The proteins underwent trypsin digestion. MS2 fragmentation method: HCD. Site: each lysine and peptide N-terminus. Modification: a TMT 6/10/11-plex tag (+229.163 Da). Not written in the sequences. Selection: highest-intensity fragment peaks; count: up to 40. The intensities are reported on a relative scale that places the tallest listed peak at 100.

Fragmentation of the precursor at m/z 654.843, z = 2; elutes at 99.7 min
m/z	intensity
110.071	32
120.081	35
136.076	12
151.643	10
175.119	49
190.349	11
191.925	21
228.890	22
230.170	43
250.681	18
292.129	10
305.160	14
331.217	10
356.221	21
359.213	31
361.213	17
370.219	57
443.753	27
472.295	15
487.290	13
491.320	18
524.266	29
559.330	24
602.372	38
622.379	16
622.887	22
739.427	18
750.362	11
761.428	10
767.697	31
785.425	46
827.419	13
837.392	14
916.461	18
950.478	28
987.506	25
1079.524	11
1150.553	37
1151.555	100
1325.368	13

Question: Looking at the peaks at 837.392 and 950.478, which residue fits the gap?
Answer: For a gap of 113.086, the match is leucine or isoleucine (L/I), with residue mass 113.084.

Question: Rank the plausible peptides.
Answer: ELSPEMAFR
Certainty: 0.99
Lower-ranked matches: none found

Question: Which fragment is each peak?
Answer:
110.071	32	none
120.081	35	imm F
136.076	12	none
151.643	10	none
175.119	49	y1
190.349	11	none
191.925	21	none
228.890	22	none
230.170	43	cleaved tag
250.681	18	none
292.129	10	none
305.160	14	y2-NH3
331.217	10	a1
356.221	21	none
359.213	31	b1
361.213	17	none
370.219	57	none
443.753	27	none
472.295	15	b2
487.290	13	none
491.320	18	none
524.266	29	y4
559.330	24	b3
602.372	38	none
622.379	16	none
622.887	22	none
739.427	18	none
750.362	11	y6
761.428	10	none
767.697	31	none
785.425	46	b5
827.419	13	none
837.392	14	y7
916.461	18	b6
950.478	28	y8
987.506	25	b7
1079.524	11	none
1150.553	37	none
1151.555	100	none
1325.368	13	none